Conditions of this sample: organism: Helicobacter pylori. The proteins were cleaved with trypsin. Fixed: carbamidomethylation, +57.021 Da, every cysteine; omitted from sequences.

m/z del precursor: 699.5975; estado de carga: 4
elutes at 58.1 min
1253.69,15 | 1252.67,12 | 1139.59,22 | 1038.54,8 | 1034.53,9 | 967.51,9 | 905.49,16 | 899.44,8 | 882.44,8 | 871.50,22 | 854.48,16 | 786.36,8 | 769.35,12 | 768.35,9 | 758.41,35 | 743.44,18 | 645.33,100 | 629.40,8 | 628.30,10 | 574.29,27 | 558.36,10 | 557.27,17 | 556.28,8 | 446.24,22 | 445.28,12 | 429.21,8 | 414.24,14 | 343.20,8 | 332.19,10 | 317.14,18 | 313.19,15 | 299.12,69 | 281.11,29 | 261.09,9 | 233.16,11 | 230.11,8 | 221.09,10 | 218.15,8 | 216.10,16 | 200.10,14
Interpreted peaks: b2 = 200.10 | internal SQ = 216.10 | y2 = 218.15 | internal ME = 261.09 | b3 = 313.19 | y3 = 332.19 | internal KVD = 343.20 | y4-NH3 = 429.21 | y4 = 446.24 | y5-NH3 = 557.27 | y5 = 574.29 | y6-NH3 = 628.30 | y6 = 645.33 | y7 = 758.41 | b7-H2O = 768.35 | b7 = 786.36 | b8 = 899.44 | y8 = 905.49 | y9 = 1034.53
What it could be:
- QALSQEEIQNKVDFMEFLAQNNAK	0.98
Modifications: none | Source protein: CagA (cagA, Q6VRJ6) | Organism: Helicobacter pylori | Order taken from the database: Q1-A2, S4-E7, Q9-M15, A23-K24